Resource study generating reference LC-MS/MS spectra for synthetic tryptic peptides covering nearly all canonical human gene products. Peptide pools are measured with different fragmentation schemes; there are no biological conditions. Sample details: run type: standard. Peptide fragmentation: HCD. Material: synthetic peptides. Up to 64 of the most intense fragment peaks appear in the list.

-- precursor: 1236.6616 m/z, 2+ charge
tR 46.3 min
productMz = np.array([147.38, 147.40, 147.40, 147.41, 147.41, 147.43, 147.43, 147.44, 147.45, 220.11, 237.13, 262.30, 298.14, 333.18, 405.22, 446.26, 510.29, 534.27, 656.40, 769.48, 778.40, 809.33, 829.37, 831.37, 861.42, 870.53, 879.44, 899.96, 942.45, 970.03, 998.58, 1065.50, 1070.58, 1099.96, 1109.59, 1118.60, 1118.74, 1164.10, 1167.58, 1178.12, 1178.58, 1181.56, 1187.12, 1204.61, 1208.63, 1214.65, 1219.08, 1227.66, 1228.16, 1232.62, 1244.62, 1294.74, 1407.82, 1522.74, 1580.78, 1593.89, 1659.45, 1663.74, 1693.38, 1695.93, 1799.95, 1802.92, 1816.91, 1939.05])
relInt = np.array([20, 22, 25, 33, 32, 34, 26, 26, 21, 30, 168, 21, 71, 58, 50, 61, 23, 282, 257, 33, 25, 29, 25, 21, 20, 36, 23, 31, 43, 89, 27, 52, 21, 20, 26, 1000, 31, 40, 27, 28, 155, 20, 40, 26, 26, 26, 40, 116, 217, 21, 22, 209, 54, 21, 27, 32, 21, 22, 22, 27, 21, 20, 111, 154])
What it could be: {"VHPAEPFTGELPAQQTLPILGEK": "99%"}
Mods: none
Monoisotopic mass: 2471.3060 Da
Share of listed intensity explained: 80%
Order not fixed by the main ion series: P3-A4, P6-F7, G9-E10, P12-Q14, P18-I19, G21-K23
Peak labels: b2 237.13, PAE internal 298.14, y3 333.18, b4 405.22, y4 446.26, PILGE internal 510.29, b5 534.27, y6 656.40, y7 769.48, b7 778.40, b8-H2O 861.42, y8 870.53, b8 879.44, b17-H2O++ 899.96, y18++ 970.03, y9 998.58, b10 1065.50, b20++ 1070.58, y21-H2O++ 1109.59, y21++ 1118.60, y22-H2O++ 1178.12, b11 1178.58, y22++ 1187.12, precursor-H2O++ 1227.66, precursor-NH3++ 1228.16, y12 1294.74, y13 1407.82, y15 1593.89, b17 1816.91, y18 1939.05